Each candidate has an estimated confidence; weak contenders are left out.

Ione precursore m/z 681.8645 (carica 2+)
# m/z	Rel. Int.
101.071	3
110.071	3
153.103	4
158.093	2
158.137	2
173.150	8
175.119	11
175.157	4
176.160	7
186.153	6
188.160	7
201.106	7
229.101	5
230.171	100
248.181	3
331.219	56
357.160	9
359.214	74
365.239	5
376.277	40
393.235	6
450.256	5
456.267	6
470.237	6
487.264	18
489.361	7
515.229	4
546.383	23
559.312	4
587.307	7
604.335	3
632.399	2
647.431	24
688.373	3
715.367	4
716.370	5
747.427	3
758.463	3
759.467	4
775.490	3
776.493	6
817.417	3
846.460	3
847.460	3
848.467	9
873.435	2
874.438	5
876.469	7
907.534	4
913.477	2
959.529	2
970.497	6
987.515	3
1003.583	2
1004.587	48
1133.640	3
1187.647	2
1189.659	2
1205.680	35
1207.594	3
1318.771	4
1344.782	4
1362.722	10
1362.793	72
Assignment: [TMT6plex]-YGPLSEPGSAR
Chance of being right: 90%
Other contenders: none close
PTMs: a TMT 6/10/11-plex tag on the N-terminus; Precursor error: +0.2 ppm; Explained intensity: 25%; Source protein: WD repeat-containing protein 13 (WDR13, Q9H1Z4); Location: 66-76
Labelled peaks:
  230.17 cleaved tag
  487.26 y5
  175.12 y1
  1362.72 p
  876.47 b6
  393.24 b1
  970.50 y10
  470.24 y5-NH3
  365.24 a1
  450.26 b2
  747.43 b5
  913.48 y9
  158.09 y1-NH3

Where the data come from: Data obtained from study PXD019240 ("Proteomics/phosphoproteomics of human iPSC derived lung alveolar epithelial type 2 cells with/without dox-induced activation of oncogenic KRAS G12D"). The sample was obtained from Homo sapiens. Conditions of this sample: strain: iPSC line with NKX2-1 GFP and SFTPC tdTomato reporters; material: iPSC-derived alveolar epithelial type 2 cells; genotype: doxycycline-inducible KRAS G12D in AAVS1; extract: whole proteome; tmt mix: doxycycline vs vehicle. Proteins were digested with trypsin. Instrument: Q Exactive HF-X. Multiply charged fragments may be listed at their singly charged m/z, since the data were charge-deconvoluted.